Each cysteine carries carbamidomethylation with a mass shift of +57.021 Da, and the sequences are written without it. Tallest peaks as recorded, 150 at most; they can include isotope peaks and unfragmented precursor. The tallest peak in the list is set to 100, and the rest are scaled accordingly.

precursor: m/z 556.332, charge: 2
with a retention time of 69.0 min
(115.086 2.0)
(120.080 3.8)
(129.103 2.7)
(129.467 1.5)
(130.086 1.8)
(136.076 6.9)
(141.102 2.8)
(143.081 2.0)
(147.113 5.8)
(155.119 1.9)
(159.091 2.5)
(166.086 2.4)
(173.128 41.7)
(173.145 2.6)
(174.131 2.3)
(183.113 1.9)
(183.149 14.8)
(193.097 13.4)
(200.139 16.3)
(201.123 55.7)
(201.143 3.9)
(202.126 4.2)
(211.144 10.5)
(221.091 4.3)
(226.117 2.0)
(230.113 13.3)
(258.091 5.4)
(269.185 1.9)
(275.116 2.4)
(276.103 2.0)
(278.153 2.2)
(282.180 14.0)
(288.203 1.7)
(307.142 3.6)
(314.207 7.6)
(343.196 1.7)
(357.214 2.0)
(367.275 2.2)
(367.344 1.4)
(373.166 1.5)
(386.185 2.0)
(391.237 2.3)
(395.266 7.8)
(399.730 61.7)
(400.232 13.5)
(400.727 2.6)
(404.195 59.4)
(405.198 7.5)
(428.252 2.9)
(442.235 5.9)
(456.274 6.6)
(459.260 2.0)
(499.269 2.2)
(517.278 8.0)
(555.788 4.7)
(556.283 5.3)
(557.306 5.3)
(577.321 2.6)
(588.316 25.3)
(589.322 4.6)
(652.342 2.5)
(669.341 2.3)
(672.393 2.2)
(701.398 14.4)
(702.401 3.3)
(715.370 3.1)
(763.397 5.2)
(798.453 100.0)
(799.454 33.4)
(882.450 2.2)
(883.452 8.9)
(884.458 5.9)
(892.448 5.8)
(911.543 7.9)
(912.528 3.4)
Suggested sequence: SIIPLALPCK
Match confidence: 99%
Modifications: only the fixed ones
Matched intensity: 75%
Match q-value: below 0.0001
Source protein: Tensin-1 (TNS1, Q9HBL0)
Location: 1662-1671
Cleavage: one end was not made by the enzyme
Fragment annotation:
y1-H2O+ 129.103
y1-NH3+ 130.086
y1+ 147.113
a2+ 173.128
a2+ isotope 174.131
b2-H2O+ 183.113
int(IP-CO) 183.149
b2+ 201.123
b2+ isotope 202.126
int(IP) 211.144
int(PC) 258.091
int(PLA) 282.180
y2+ 307.142
b3+ 314.207
y3-H2O+ 386.185
int(IPLA) 395.266
y7++ 399.730
y7++ isotope 400.232
y3+ 404.195
y3+ isotope 405.198
y8++ 456.274
y4-H2O+ 499.269
y4+ 517.278
y5+ 588.316
y5+ isotope 589.322
y6+ 701.398
y6+ isotope 702.401
y7+ 798.453
y7+ isotope 799.454
y8+ 911.543

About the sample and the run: The sample derives from Homo sapiens. Experimental condition: material: colon biopsy tissue; clinical group: severe ulcerative colitis; treatment: none (no infliximab history). Digest: trypsin. The fragmentation method was HCD, and the measurements were made on Orbitrap Exploris 480.